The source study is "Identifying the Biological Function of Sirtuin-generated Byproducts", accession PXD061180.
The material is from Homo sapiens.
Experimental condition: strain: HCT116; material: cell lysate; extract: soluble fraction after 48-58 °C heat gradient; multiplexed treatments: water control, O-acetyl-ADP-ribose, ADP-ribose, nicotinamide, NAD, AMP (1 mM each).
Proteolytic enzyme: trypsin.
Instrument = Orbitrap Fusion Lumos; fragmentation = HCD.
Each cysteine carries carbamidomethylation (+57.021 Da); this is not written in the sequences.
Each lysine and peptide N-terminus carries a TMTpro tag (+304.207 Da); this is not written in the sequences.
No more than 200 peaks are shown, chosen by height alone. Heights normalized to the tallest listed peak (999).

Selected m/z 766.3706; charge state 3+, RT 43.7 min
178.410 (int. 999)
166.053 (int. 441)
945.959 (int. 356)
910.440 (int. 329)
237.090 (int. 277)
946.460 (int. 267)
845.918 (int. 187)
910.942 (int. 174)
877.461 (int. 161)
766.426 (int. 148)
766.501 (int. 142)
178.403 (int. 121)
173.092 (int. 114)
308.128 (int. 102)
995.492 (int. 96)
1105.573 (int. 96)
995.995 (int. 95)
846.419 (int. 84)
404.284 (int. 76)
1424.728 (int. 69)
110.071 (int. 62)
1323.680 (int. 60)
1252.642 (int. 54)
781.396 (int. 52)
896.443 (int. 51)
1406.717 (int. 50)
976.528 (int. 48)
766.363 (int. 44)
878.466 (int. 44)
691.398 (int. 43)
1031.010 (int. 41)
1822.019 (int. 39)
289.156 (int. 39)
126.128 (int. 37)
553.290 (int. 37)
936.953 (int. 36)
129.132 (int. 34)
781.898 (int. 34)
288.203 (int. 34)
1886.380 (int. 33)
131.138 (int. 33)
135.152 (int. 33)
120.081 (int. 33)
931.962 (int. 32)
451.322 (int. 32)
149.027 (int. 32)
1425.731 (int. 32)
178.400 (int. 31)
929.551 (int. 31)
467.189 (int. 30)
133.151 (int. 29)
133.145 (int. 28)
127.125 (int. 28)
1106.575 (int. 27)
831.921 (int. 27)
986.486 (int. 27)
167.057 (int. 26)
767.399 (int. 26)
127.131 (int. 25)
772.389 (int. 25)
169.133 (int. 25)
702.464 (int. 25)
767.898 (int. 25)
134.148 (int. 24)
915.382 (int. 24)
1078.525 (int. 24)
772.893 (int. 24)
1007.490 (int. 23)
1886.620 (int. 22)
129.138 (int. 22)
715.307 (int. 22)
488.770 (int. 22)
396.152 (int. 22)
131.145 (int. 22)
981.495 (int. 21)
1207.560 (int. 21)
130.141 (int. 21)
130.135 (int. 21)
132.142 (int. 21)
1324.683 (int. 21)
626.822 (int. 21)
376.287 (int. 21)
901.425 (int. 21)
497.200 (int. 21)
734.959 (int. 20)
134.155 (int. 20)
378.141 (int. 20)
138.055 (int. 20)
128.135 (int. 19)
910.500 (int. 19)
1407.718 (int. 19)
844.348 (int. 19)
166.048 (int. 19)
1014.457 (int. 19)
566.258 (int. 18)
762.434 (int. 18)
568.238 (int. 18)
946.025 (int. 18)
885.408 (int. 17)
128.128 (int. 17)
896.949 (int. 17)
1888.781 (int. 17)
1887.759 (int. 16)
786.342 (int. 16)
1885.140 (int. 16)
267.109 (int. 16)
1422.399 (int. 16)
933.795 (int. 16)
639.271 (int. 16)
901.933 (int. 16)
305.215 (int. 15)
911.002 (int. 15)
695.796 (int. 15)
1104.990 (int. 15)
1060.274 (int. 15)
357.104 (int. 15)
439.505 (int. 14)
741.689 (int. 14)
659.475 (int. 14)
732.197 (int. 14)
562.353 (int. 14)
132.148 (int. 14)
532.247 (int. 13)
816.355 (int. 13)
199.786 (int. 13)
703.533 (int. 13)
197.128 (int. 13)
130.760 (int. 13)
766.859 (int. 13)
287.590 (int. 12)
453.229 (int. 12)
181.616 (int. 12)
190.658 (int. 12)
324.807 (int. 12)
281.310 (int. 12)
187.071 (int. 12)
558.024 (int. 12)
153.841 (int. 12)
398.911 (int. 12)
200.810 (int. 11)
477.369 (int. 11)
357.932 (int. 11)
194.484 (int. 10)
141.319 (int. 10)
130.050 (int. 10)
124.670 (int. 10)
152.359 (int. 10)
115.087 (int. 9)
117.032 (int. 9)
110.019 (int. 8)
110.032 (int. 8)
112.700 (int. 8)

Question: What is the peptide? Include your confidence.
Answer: VTGEADVEFATHEEAVAAM[Oxidation]
How sure: almost certain, 99%

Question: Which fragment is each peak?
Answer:
166.053,y1
945.959,b15^2
910.440,b14^2
237.090,y2
946.460,b15^2+i
845.918,b13^2
910.942,b14^2+i
877.461,b6
173.092,y2-64
308.128,y3
995.492,b16^2
1105.573,b8
995.995,b16^2+i
846.419,b13^2+i
404.284,b1
1424.728,b11
110.071,H immonium
1323.680,b10
1252.642,b9
781.396,b12^2
1406.717,b11-18
976.528,b7
878.466,b6+i
691.398,b4
1031.010,b17^2
126.128,reporter ion
936.953,b15-18^2
129.132,reporter ion
781.898,b12^2+i
131.138,reporter ion
135.152,reporter ion
120.081,F immonium
1425.731,b11+i
467.189,int HEEA
133.151,reporter ion
133.145,reporter ion
127.125,reporter ion
1106.575,b8+i
986.486,b16-18^2
167.057,y1+i
127.131,reporter ion
772.389,b12-18^2
134.148,reporter ion
772.893,b12-18^2+i
129.138,reporter ion
396.152,int HEE
131.145,reporter ion
130.141,reporter ion
130.135,reporter ion
132.142,reporter ion
1324.683,b10+i
376.287,a1
497.200,int THEE
134.155,reporter ion
378.141,int HEE-18
128.135,reporter ion
1407.718,b11-18+i
762.434,b5
128.128,reporter ion
267.109,int HE
305.215,whole tag
562.353,b3
132.148,reporter ion
187.071,int GE

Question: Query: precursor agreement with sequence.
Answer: The theoretical m/z is 766.3691, which gives an error of +2.0 ppm.

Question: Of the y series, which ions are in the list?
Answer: y1, y2 and y3.

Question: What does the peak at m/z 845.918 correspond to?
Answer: The m/z 845.918 peak is b13^2, meaning the first 13 residues (VTGEADVEFATHE), charge 2+.

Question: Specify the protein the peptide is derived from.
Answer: Heterogeneous nuclear ribonucleoprotein F (HNRNPF, P52597), residues 327 to 345.